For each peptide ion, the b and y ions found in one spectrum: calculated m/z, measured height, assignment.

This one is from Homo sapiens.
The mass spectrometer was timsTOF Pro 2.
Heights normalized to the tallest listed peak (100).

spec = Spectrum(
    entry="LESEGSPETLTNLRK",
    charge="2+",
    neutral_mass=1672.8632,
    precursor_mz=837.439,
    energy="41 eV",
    mz=[330.166, 416.298, 459.209, 516.230, 530.341, 603.262, 631.389, 700.315, 744.473, 829.357, 845.520, 930.405, 974.563, 1043.489, 1071.616, 1144.537, 1158.648, 1215.669, 1344.712, 1431.744, 1527.765],
    int=[26, 27, 35, 38, 41, 15, 59, 40, 32, 24, 64, 43, 31, 22, 100, 20, 12, 47, 13, 32, 12],
    assignment=["b3", "y3", "b4", "b5", "y4", "b6", "y5", "b7", "y6", "b8", "y7", "b9", "y8", "b10", "y9", "b11", "y10", "y11", "y12", "y13", "b14"]
)

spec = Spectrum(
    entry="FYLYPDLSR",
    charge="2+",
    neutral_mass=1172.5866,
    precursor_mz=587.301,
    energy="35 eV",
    mz=[311.139, 375.235, 424.223, 490.262, 587.315, 750.378, 863.462, 912.450, 1026.526],
    int=[39, 22, 51, 30, 42, 100, 67, 25, 29],
    assignment=["b2", "y3", "b3", "y4", "y5", "y6", "y7", "b7", "y8"]
)

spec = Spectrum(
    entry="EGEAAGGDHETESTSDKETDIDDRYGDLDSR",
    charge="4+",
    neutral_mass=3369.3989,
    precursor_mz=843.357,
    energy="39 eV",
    mz=[262.151, 316.114, 387.151, 458.188, 491.241, 548.755, 662.310, 662.810, 687.258, 770.847, 835.369, 851.345, 956.930, 1000.446, 1023.904, 1054.407, 1137.959, 1209.531],
    int=[65, 63, 51, 44, 100, 68, 6, 71, 17, 51, 31, 28, 65, 44, 76, 26, 44, 60],
    assignment=["y2", "b3", "b4", "b5", "y8²⁺", "y9²⁺", "y6", "y11²⁺", "b8", "y13²⁺", "y14²⁺", "b17²⁺", "y16²⁺", "y17²⁺", "b20²⁺", "b11", "b22²⁺", "y21²⁺"]
)

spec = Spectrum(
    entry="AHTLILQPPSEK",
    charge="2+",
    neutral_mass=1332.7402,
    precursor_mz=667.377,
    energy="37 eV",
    mz=[276.155, 310.151, 423.235, 536.319, 557.293, 649.403, 777.462, 798.436, 911.520, 1024.604, 1058.599, 1125.651],
    int=[83, 66, 83, 99, 74, 17, 91, 100, 73, 47, 58, 73],
    assignment=["y2", "b3", "b4", "b5", "y5", "b6", "b7", "y7", "y8", "y9", "b10", "y10"]
)

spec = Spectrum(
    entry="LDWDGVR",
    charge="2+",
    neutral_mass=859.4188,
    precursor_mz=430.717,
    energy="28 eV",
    mz=[229.118, 274.187, 331.209, 415.198, 446.236, 632.315, 747.342],
    int=[90, 80, 69, 49, 63, 100, 67],
    assignment=["b2", "y2", "y3", "b3", "y4", "y5", "y6"]
)

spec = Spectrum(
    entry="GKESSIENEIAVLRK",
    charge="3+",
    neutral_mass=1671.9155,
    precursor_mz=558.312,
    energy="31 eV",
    mz=[293.705, 315.166, 402.198, 416.298, 471.790, 487.725, 489.230, 515.366, 586.404, 592.854, 602.314, 629.320, 636.370, 679.886, 699.488, 731.357, 744.407, 763.912, 828.530, 845.400, 942.573, 974.443, 1071.616, 1087.527],
    int=[51, 48, 49, 28, 49, 62, 30, 58, 100, 46, 17, 50, 52, 58, 72, 25, 75, 45, 78, 57, 36, 30, 45, 36],
    assignment=["y5²⁺", "b3", "b4", "y3", "y8²⁺", "b9²⁺", "b5", "y4", "y5", "y10²⁺", "b6", "b12²⁺", "y11²⁺", "y12²⁺", "y6", "b7", "y13²⁺", "b14²⁺", "y7", "b8", "y8", "b9", "y9", "b10"]
)

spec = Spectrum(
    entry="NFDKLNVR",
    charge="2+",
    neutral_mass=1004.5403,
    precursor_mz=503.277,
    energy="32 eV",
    mz=[274.187, 377.146, 388.230, 501.314, 629.409, 732.367, 744.436, 831.436, 891.505],
    int=[42, 21, 36, 78, 45, 20, 100, 30, 39],
    assignment=["y2", "b3", "y3", "y4", "y5", "b6", "y6", "b7", "y7"]
)

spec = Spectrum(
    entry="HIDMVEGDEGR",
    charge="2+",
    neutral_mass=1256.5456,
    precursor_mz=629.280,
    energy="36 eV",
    mz=[251.150, 361.183, 366.177, 497.218, 533.231, 596.286, 662.274, 725.329, 761.342, 782.350, 892.383, 897.377, 1007.410, 1083.441, 1120.494],
    int=[37, 18, 43, 34, 30, 26, 32, 22, 21, 20, 35, 7, 100, 44, 38],
    assignment=["b2", "y3", "b3", "b4", "y5", "b5", "y6", "b6", "y7", "b7", "y8", "b8", "y9", "b10", "y10"]
)